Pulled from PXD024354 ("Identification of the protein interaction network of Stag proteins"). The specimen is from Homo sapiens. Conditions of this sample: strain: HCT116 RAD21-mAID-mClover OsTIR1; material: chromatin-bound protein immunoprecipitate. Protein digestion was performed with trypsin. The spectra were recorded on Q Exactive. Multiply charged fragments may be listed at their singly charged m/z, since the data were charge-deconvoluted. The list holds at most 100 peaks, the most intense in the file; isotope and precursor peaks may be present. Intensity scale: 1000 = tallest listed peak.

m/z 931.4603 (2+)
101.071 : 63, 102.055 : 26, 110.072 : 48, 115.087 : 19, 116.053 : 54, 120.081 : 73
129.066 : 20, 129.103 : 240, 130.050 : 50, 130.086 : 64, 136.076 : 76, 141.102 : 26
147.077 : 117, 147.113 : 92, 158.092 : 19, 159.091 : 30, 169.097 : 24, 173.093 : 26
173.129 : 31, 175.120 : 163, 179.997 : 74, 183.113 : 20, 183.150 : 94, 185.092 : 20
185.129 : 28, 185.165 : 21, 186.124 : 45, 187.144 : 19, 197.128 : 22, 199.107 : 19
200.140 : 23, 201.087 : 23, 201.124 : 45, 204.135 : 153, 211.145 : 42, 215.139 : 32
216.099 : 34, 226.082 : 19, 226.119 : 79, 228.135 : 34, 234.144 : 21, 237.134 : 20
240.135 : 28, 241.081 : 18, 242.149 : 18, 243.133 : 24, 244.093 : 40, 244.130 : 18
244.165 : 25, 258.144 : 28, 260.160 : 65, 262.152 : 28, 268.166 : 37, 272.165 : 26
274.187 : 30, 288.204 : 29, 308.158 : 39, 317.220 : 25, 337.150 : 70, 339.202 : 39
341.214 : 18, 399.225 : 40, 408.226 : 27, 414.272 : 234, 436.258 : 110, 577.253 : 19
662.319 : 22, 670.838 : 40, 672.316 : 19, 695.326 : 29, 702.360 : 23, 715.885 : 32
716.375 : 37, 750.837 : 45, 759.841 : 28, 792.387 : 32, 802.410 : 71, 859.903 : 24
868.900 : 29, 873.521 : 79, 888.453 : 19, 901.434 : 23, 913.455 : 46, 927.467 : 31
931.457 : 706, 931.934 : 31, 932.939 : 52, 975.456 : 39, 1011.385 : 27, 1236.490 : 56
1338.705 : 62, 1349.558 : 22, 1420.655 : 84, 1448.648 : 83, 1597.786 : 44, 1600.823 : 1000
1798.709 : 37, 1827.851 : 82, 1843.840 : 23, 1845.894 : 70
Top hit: ATNESEDEIPQLVPIGK with a sodium ion in place of a proton (+21.982 Da) (unlocalised)
Match confidence: 40%
Neutral mass: 1860.906 Da
Labelled peaks: 931.457 prec++, 129.103 y1-H2O, 414.272 y4, 204.135 y2, 147.113 y1, 1420.655 a13, 1448.648 b13, 130.086 y1-NH3, 101.071 immonium Q, 1236.490 b11, 186.124 y2-H2O, 1011.385 b9, 102.055 immonium E, 173.093 b2, 317.220 y3